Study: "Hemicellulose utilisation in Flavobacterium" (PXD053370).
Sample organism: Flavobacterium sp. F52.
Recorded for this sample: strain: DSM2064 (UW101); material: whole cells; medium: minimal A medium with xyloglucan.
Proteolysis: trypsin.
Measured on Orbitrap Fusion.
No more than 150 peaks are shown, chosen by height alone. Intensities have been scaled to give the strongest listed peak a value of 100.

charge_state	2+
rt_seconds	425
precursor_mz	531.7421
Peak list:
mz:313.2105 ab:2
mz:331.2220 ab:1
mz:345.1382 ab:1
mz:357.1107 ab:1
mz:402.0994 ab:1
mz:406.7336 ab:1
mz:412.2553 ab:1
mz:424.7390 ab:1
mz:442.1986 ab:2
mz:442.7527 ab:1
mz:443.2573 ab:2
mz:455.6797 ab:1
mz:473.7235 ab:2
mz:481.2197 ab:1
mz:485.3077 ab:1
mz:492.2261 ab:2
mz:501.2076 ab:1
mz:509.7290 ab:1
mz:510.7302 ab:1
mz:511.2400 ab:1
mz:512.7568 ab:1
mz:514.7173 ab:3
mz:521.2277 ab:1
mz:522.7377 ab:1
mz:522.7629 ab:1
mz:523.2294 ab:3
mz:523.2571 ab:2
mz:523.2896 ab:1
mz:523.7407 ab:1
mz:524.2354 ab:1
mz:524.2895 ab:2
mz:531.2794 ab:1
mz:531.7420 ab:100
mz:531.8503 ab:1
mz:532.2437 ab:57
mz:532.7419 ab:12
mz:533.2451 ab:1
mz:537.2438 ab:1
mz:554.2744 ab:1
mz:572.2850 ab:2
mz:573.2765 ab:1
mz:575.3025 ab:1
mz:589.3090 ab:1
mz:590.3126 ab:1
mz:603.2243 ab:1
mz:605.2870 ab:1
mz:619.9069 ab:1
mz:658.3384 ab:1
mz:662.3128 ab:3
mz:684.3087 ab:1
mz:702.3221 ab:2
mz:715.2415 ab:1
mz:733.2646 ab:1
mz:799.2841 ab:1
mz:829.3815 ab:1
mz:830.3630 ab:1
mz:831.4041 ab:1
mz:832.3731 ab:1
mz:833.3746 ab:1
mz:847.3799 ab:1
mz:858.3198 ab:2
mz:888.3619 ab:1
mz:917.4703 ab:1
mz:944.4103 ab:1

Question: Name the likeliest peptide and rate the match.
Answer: TNEEEERR
ID confidence: confident, 99%

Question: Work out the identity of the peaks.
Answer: y2 = 331.2220; y4 = 589.3090; y6 = 847.3799; y7^2+ = 481.2197; b3 = 345.1382; b5 = 603.2243; b7 = 888.3619; y2-18 = 313.2105; y4-17 = 572.2850; y6-18 = 829.3815; y6-17 = 830.3630; y7-17 = 944.4103; b6-17 = 715.2415; precursor-18^2+ = 522.7377; precursor-17^2+ = 523.2294; precursor^2+ = 531.7420; precursor^2+ M+1 = 532.2437; precursor^2+ M+2 = 532.7419; precursor^2+ M+3 = 533.2451; y4 M+1 = 590.3126

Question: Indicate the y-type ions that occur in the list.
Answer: y2, y4, y6 and y7.

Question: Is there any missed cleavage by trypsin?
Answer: Missed sites: 1, after R7.

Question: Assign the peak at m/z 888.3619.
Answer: The peak at m/z 888.3619 is assigned to b7, which represents the first 7 residues (TNEEEER), charge 1+.